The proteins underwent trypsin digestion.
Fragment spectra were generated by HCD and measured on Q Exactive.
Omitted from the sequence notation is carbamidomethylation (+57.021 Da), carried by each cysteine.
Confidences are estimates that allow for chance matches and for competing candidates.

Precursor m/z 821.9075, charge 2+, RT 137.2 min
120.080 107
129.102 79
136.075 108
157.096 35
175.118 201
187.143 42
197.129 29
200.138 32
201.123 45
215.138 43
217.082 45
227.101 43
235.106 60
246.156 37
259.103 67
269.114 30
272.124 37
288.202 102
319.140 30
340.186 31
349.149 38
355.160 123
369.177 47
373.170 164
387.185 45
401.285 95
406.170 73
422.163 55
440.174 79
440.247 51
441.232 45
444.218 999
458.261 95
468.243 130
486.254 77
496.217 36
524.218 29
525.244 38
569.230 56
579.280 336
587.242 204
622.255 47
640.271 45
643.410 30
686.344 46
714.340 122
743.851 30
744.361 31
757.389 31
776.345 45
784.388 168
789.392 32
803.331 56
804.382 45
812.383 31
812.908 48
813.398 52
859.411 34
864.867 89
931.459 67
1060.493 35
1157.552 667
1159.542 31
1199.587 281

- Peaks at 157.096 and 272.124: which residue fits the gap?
  It works out to 115.028, which fits aspartate (D) (residue mass 115.027).

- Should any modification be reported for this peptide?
  No, none to report.

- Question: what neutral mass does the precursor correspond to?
  That works out to 1641.800 Da: (m/z − 1.00728) × 2.

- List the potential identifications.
  1) GVDTLPEFPKDPGDR [99%]

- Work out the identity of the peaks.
  175.118 is y1, 444.218 is y4, 784.388 is y7, 931.459 is y8, 1060.493 is y9, 1157.552 is y10, 579.280 is y10++, 686.344 is y12++, 743.851 is y13++, 157.096 is b2, 272.124 is b3, 373.170 is b4, 486.254 is b5, 859.411 is b8, 1199.587 is b11, 355.160 is b4-H2O, 468.243 is b5-H2O, 129.102 is a2, 458.261 is a5, 187.143 is int. TL-CO, 197.129 is int. TL-H2O, 215.138 is int. TL, 217.082 is int. DT, 227.101 is int. PE, 340.186 is int. LPE, 441.232 is int. TLPE, 714.340 is int. PEFPKD, 120.080 is immonium F